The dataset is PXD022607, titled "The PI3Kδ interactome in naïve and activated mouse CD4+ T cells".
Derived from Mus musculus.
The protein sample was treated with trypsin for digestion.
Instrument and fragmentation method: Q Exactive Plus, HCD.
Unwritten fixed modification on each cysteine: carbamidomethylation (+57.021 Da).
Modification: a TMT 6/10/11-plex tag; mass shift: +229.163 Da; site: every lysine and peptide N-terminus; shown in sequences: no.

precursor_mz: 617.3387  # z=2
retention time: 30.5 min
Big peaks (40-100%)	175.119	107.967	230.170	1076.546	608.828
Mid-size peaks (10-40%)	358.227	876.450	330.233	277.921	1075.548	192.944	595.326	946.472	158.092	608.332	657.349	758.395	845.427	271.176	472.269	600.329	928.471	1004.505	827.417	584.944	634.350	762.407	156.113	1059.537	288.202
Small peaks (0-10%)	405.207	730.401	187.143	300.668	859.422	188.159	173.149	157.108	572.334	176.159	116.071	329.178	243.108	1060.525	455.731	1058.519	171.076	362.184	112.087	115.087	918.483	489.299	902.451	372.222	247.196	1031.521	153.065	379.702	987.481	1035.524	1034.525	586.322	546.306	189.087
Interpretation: QNQGTSTLR, almost certain
Calculated mass: 1232.6676 Da
Matched intensity: 60%
Cleavages seen: 8 of 8
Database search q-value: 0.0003
From protein: GTPase IMAP family member 8 (Gimap8, Q75N62)
Residues: 42-50
Identified fragments: {"immonium R-17": 112.087, "y_1-18": 157.108, "y_1-17": 158.092, "int. TS-18": 171.076, "y_1": 175.119, "int. TS": 189.087, "whole tag": 230.170, "int. NQ": 243.108, "y_2-17": 271.176, "y_2": 288.202, "a_1": 330.233, "b_1": 358.227, "y_3-17": 372.222, "b_2": 472.269, "a_3": 572.334, "b_3": 600.329, "p-18(2+)": 608.332, "p-17(2+)": 608.828, "y_6": 634.350, "b_4": 657.349, "a_5": 730.401, "b_5": 758.395, "y_7": 762.407, "b_6-18": 827.417, "b_6": 845.427, "y_8-17": 859.422, "y_8": 876.450, "a_7": 918.483, "b_7-18": 928.471, "b_7": 946.472}